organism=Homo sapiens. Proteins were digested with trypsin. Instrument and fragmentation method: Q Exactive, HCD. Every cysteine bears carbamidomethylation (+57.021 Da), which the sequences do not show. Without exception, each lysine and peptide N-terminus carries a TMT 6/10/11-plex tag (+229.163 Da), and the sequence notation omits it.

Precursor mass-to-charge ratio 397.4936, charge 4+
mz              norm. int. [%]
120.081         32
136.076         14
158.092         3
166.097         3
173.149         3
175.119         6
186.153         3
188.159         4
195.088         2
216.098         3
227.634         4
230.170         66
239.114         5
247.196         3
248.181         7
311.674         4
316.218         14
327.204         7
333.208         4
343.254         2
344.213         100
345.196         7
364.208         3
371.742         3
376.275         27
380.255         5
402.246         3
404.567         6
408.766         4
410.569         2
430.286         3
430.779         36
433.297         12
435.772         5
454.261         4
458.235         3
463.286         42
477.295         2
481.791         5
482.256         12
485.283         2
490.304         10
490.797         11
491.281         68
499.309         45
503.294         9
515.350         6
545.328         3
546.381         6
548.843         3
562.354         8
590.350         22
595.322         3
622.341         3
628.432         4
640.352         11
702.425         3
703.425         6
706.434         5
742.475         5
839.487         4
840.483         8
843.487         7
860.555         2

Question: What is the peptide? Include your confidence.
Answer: NFVHTNLRK
Certainty: very strong
Runners-up: -

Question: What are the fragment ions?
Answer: 376.28 [y1] | 380.26 [y4(2+)] | 860.56 [y5] | 430.78 [y5(2+)] | 499.31 [y6(2+)] | 333.21 [y6(3+)] | 548.84 [y7(2+)] | 344.21 [b1] | 491.28 [b2] | 590.35 [b3] | 364.21 [b4(2+)] | 404.57 [b8(3+)] | 515.35 [y2-NH3] | 628.43 [y3-NH3] | 742.48 [y4-NH3] | 371.74 [y4-NH3(2+)] | 490.30 [y6-H2O(2+)] | 490.80 [y6-NH3(2+)] | 316.22 [a1] | 463.29 [a2] | 562.35 [a3] | 216.10 [internal-TN] | 239.11 [internal-HT] | 485.28 [internal-TNLR] | 120.08 [Imm-F] | 230.17 [intact tag]

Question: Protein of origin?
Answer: Large ribosomal subunit protein uL4 (RPL4, P36578), residues 38 to 46.

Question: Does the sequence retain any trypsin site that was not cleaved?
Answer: The count is 1, after R8.

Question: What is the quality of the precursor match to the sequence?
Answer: m/z calculated: 397.4937. Resulting error: -0.3 ppm.

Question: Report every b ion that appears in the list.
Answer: b1, b2, b3, b4 and b8.